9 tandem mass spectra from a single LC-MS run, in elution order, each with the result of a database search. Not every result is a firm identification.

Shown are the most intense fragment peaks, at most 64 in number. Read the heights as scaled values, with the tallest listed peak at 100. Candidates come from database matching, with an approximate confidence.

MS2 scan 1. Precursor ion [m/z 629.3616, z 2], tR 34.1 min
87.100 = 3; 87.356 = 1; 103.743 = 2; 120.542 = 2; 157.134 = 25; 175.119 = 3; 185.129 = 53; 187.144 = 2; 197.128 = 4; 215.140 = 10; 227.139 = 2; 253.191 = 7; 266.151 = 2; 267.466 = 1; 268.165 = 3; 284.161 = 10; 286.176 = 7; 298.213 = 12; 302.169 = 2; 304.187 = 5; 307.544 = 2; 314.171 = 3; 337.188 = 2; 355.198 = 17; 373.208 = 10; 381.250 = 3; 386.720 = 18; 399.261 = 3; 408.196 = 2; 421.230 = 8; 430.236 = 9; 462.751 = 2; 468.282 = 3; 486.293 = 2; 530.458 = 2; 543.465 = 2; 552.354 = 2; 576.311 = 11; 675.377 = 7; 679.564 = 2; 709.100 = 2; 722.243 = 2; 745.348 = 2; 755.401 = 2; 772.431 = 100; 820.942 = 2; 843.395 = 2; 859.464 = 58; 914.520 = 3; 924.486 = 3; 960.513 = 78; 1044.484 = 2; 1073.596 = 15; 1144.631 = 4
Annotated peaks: 157.134 is a2, 175.119 is y1, 185.129 is b2, 187.144 is internal-IT-CO, 197.128 is internal-PV, 215.140 is internal-IT, 266.151 is internal-SPV-H2O, 268.165 is internal-PVA, 284.161 is internal-SPV, 286.176 is internal-AIT, 298.213 is b3, 302.169 is internal-ITS, 355.198 is internal-SPVA, 373.208 is internal-AITS, 381.250 is b4-H2O, 386.720 is y7^2, 399.261 is b4, 421.230 is y8-H2O^2, 430.236 is y8^2, 468.282 is b5-H2O, 486.293 is b5, 576.311 is y5, 675.377 is y6, 755.401 is y7-NH3, 772.431 is y7, 859.464 is y8, 960.513 is y9, 1073.596 is y10, 1144.631 is y11
Call: IAITSPVAQTTR (confidence 99%)
PTMs: none
Elemental formula: C54H96N16O18
Matched intensity: 89%
Protein match: GTPase Era (era, Q55526)

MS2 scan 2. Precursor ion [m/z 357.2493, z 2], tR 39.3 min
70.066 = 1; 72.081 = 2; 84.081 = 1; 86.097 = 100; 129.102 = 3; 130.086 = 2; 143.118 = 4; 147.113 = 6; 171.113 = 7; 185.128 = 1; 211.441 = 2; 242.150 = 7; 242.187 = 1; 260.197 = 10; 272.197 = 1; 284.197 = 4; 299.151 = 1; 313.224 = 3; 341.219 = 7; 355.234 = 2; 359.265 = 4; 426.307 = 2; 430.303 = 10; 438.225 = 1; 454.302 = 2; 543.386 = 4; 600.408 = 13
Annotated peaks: 72.081 is immonium V, 84.081 is immonium K-NH3, 86.097 is immonium L/I, 129.102 is y1-H2O, 130.086 is y1-NH3, 143.118 is a2, 147.113 is y1, 171.113 is b2, 185.128 is internal-IA, 242.150 is internal-GIA, 242.187 is y2-H2O, 260.197 is y2, 272.197 is y5^2, 284.197 is b3, 341.219 is internal-GIAV, 355.234 is b4, 359.265 is y3, 426.307 is a5, 430.303 is y4, 454.302 is b5, 543.386 is y5, 600.408 is y6
Call: LGIAVLK (confidence 99%)
PTMs: none
Elemental formula: C34H64N8O8
Matched intensity: 96%
Protein match: Slr1610 protein (slr1610, P72888)

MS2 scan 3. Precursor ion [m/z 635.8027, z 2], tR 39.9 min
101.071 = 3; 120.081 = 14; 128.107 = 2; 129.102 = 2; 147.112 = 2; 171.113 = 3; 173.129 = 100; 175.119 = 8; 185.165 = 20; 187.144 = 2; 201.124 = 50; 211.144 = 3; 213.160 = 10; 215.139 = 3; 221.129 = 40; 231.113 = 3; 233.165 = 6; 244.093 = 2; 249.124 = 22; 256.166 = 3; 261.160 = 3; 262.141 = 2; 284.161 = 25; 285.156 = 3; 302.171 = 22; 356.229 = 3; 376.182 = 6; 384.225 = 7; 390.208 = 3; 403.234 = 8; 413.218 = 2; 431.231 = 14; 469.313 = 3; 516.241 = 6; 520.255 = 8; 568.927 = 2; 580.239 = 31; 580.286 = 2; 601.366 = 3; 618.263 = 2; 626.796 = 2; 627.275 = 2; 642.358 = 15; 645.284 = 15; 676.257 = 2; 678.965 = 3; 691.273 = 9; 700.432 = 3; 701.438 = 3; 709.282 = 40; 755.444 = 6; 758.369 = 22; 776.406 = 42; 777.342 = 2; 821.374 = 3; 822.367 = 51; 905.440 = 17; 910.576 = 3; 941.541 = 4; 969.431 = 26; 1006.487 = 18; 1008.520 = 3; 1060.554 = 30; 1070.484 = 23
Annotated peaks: 120.081 is immonium F, 129.102 is y1-H2O, 147.112 is y1, 173.129 is a2, 187.144 is internal-LT-CO, 201.124 is b2, 215.139 is internal-LT, 221.129 is internal-TF-CO, 231.113 is internal-TF-H2O, 233.165 is internal-FL-CO, 249.124 is internal-TF, 261.160 is internal-FL, 262.141 is y2, 284.161 is b3-H2O, 302.171 is b3, 376.182 is y3, 431.231 is b4-H2O, 516.241 is y5-CH4SO, 580.239 is y5, 626.796 is precursor-H2O^2, 645.284 is y6-CH4SO, 691.273 is y6-H2O, 709.282 is y6, 758.369 is y7-CH4SO, 822.367 is y7, 905.440 is y8-CH4SO, 969.431 is y8, 1006.487 is y9-CH4SO, 1070.484 is y9
Call: SLTFLEGM[Oxidation]NDK (confidence 99%)
PTMs: oxidation on M8
Elemental formula: C54H87N13O20S
Matched intensity: 72%
Protein match: Slr0552 protein (slr0552, Q55514)
Looks chimeric with: GADDPIVVAGNIK/2 at m/z 634.85, with 244.093 is b3, 601.366 is y6, 700.432 is y7, 910.576 is y9

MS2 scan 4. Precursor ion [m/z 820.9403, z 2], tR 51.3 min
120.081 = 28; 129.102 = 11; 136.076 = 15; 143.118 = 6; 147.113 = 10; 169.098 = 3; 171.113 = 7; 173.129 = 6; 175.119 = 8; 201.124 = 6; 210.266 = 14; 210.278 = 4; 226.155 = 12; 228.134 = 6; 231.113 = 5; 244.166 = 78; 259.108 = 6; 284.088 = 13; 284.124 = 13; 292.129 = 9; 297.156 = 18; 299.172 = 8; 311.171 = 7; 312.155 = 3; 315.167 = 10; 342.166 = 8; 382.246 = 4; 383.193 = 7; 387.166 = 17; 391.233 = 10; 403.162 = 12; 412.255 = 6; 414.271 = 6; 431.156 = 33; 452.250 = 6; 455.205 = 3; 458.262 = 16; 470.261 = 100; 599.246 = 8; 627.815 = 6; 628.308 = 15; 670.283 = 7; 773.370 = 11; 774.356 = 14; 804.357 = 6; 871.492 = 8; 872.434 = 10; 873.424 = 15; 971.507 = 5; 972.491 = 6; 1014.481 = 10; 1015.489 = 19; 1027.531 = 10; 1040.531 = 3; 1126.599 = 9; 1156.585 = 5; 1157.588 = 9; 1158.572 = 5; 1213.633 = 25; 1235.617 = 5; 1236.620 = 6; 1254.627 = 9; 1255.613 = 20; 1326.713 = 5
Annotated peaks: 129.102 is y1-H2O, 147.113 is y1, 228.134 is b3, 297.156 is b4-H2O, 315.167 is b4, 452.250 is y4-H2O, 470.261 is y4, 1027.531 is y9, 1040.531 is b11-H2O, 1126.599 is y10, 1213.633 is y11, 1326.713 is y12
Call: AGVSISVDDLTIPPEK (confidence 80%); alternatively AGVSISVDDLTIPEPK (confidence 10%)
These differ by one swap of neighbours.

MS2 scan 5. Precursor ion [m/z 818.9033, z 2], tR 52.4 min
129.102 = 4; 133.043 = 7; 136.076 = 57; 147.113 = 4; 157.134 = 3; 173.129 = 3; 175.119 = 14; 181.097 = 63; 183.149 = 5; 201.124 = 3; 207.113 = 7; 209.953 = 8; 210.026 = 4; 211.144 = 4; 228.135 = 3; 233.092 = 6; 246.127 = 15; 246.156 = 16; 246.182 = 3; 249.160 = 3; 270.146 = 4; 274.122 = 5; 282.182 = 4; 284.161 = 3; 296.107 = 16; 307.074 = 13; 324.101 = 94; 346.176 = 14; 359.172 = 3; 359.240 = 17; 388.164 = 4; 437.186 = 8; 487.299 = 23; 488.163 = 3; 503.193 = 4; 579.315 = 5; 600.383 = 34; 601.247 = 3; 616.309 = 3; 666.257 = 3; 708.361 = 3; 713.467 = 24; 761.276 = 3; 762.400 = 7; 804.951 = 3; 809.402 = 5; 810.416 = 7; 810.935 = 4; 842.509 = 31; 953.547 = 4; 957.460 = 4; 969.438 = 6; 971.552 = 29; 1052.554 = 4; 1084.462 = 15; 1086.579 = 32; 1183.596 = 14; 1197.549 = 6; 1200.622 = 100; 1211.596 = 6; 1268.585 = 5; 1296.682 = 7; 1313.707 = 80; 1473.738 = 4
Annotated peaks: 133.043 is immonium C(cam), 136.076 is immonium Y, 175.119 is y1, 228.135 is internal-IN, 246.127 is internal-C[Carbamidomethyl]I-CO, 246.156 is y2, 274.122 is internal-C[Carbamidomethyl]I, 296.107 is a2, 324.101 is b2, 359.240 is y3, 388.164 is internal-C[Carbamidomethyl]IN, 437.186 is b3, 487.299 is y4, 488.163 is internal-NDEE, 503.193 is internal-C[Carbamidomethyl]IND, 600.383 is y5, 666.257 is b5, 713.467 is y6, 842.509 is y7, 953.547 is y8-H2O, 971.552 is y8, 1086.579 is y9, 1183.596 is y10-NH3, 1200.622 is y10, 1296.682 is y11-NH3, 1313.707 is y11, 1473.738 is y12
Call: YC[Carbamidomethyl]INDEEILQLAR (confidence 99%)
PTMs: carbamidomethylation on C2
Elemental formula: C70H113N19O24S
Matched intensity: 72%
Protein match: Phosphoenolpyruvate synthase (ppsA, Q55905)

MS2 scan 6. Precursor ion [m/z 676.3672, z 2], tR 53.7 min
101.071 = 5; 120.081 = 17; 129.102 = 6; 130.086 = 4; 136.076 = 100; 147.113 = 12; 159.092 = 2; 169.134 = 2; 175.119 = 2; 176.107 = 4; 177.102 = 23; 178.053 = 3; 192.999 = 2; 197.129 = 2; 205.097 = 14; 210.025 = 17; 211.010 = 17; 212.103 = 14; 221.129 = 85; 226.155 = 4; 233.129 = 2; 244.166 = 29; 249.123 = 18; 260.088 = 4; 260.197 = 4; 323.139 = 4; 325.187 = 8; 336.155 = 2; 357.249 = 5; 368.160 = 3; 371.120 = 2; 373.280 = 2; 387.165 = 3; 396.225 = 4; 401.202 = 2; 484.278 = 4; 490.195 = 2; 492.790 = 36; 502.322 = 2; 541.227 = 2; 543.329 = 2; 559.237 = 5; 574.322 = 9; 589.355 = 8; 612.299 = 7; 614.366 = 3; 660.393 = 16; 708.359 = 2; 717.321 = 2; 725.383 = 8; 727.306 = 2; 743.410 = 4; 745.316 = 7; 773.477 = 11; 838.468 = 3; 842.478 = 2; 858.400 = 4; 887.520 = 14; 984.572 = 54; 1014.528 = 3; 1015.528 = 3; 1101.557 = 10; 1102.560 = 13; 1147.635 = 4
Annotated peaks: 120.081 is immonium F, 129.102 is y1-H2O, 130.086 is y1-NH3, 136.076 is immonium Y, 147.113 is y1, 177.102 is a2, 205.097 is b2, 212.103 is internal-PN, 260.197 is y2, 325.187 is internal-PNL, 368.160 is b3, 373.280 is y3, 396.225 is internal-PNLA, 401.202 is internal-LASE, 484.278 is y9-NH3^2, 492.790 is y9^2, 502.322 is y4, 574.322 is y10^2, 589.355 is y5, 612.299 is internal-PNLASE, 660.393 is y6, 773.477 is y7, 887.520 is y8, 984.572 is y9, 1147.635 is y10
Call: GFYPNLASEIIK (confidence 99%)
PTMs: none
Elemental formula: C64H98N14O18
Matched intensity: 56%
Protein match: Photosystem II extrinsic protein U (psbU, Q55332)
Looks chimeric with: TFSGDVEAWIPK/2 at m/z 675.34, with 244.166 is y2, 249.123 is b2, 336.155 is b3, 357.249 is y3, 543.329 is y4, 614.366 is y5, 743.410 is y6, 842.478 is y7, 1014.528 is y9, 1101.557 is y10

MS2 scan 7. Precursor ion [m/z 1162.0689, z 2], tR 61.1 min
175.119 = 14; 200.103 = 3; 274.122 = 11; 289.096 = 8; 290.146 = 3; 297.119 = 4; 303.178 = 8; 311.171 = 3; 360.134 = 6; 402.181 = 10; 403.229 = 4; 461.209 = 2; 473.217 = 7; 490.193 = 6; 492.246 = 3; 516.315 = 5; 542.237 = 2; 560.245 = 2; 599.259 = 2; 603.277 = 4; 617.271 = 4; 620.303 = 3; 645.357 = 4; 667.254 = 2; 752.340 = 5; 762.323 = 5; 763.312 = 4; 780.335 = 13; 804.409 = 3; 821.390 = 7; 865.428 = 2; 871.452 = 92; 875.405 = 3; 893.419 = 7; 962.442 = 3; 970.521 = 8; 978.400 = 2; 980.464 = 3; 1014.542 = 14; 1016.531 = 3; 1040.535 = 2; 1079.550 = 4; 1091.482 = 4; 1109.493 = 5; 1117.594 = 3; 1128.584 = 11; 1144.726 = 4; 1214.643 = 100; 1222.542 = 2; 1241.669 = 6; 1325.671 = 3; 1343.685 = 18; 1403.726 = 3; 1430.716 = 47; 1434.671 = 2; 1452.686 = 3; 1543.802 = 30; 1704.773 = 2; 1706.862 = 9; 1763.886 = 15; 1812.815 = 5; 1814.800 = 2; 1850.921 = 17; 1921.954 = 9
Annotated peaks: 175.119 is y1, 200.103 is internal-QA, 274.122 is b2, 289.096 is internal-C[Carbamidomethyl]Q, 290.146 is y2, 360.134 is internal-C[Carbamidomethyl]QA, 402.181 is b3, 403.229 is y3, 473.217 is b4, 516.315 is y4, 542.237 is b5-H2O, 560.245 is b5, 599.259 is b6-H2O, 617.271 is b6, 645.357 is y5, 752.340 is a7, 762.323 is b7-H2O, 763.312 is b7-NH3, 780.335 is b7, 865.428 is a8, 871.452 is y7, 875.405 is b8-H2O, 893.419 is b8, 962.442 is b9-H2O, 970.521 is y8, 1091.482 is b10-H2O, 1109.493 is b10, 1117.594 is y9, 1214.643 is y10, 1325.671 is y11-H2O, 1343.685 is y11, 1430.716 is y12, 1434.671 is b13-H2O, 1452.686 is b13, 1543.802 is y13, 1706.862 is y14, 1763.886 is y15, 1850.921 is y16, 1921.954 is y17
Call: LC[Carbamidomethyl]QASGYLSEPFVPEELLDR (confidence 99%)
PTMs: carbamidomethylation on C2
Elemental formula: C103H159N25O34S
Matched intensity: 82%
Protein match: PatA subfamily (slr1693, P74294)

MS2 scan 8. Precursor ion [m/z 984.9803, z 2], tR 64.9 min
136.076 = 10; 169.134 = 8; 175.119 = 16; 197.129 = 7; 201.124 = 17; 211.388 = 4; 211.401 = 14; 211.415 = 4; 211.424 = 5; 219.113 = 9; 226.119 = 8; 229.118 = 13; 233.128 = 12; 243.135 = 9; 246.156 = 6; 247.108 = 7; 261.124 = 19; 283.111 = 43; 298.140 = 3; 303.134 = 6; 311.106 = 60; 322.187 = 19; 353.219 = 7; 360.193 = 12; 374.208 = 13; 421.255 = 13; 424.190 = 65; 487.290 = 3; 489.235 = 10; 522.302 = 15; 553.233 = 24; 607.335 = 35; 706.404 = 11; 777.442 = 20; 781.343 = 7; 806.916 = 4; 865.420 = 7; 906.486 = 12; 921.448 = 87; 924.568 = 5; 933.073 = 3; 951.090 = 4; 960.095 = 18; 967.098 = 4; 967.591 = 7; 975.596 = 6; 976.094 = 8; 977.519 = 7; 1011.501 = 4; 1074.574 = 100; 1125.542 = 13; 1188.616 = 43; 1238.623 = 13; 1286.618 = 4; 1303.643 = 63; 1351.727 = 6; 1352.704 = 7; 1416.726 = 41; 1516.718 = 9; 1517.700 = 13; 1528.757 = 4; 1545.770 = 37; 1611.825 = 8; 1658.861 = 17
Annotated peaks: 136.076 is immonium Y, 175.119 is y1, 243.135 is internal-LE, 247.108 is b2-CH4SO, 283.111 is a2, 298.140 is internal-PAE, 311.106 is b2, 322.187 is y2, 360.193 is b3-CH4SO, 421.255 is y3, 424.190 is b3, 489.235 is b4-CH4SO, 553.233 is b4, 607.335 is y4, 706.404 is y5, 777.442 is y6, 781.343 is b6, 906.486 is y7, 977.519 is y8, 1074.574 is y9, 1188.616 is y10, 1286.618 is y11-NH3, 1303.643 is y11, 1416.726 is y12, 1528.757 is y13-NH3, 1545.770 is y13, 1658.861 is y14
Call: M[Oxidation]YLELDNPAEAVWVFR (confidence 99%)
PTMs: oxidation on M1
Elemental formula: C91H133N21O26S
Matched intensity: 64%
Protein match: Slr2048 protein (slr2048, P73091)
Looks chimeric with: DLEPYIINSEFTALESK/2 at m/z 984.99, with 229.118 is b2, 1011.501 is y9, 1125.542 is y10, 1238.623 is y11, 1611.825 is y14

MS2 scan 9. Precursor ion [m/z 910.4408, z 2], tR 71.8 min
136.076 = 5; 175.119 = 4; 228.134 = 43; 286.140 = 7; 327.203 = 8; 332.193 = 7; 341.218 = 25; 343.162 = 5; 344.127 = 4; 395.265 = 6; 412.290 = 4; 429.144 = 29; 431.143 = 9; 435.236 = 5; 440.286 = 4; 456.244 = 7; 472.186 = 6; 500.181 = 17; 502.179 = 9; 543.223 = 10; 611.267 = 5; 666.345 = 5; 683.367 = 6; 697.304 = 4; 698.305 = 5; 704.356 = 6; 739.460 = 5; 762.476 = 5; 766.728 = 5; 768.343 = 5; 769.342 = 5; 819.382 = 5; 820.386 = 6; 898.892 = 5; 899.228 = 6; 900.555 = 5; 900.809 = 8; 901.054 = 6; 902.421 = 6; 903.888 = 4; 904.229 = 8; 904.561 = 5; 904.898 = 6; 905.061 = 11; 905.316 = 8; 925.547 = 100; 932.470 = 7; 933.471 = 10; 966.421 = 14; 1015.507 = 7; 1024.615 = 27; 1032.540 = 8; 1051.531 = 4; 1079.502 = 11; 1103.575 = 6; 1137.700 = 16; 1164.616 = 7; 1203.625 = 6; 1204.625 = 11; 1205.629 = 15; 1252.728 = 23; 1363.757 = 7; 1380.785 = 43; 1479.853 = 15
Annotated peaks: 175.119 is y1, 286.140 is b3, 611.267 is b6-NH3, 819.382 is y7-H2O, 902.421 is y8-CH4SO, 966.421 is y8, 1015.507 is y9-CH4SO, 1079.502 is y9
Call: GLDLDNLIEEIESM[Oxidation]GR (confidence 90%)
PTMs: oxidation on M14
Elemental formula: C75H126N20O30S
Matched intensity: 8%
Protein match: Slr1203 protein (slr1203, P73353)

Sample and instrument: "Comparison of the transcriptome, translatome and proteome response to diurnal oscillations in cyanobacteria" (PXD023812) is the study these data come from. Sample from Synechocystis sp. PCC 6803 substr. GT-I. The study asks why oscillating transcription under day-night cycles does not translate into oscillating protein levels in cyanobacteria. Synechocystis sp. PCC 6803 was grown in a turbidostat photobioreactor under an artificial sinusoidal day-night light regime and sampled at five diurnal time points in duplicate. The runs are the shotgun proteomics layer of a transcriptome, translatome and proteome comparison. Conditions of this sample: strain: PCC 6803 substrain GT-I; material: cells; medium: BG-11; setting: turbidostat photobioreactor, artificial day-night light regime, 7% CO2. Cleavage enzyme: trypsin. Note that the data were acquired on Q Exactive HF with HCD fragmentation.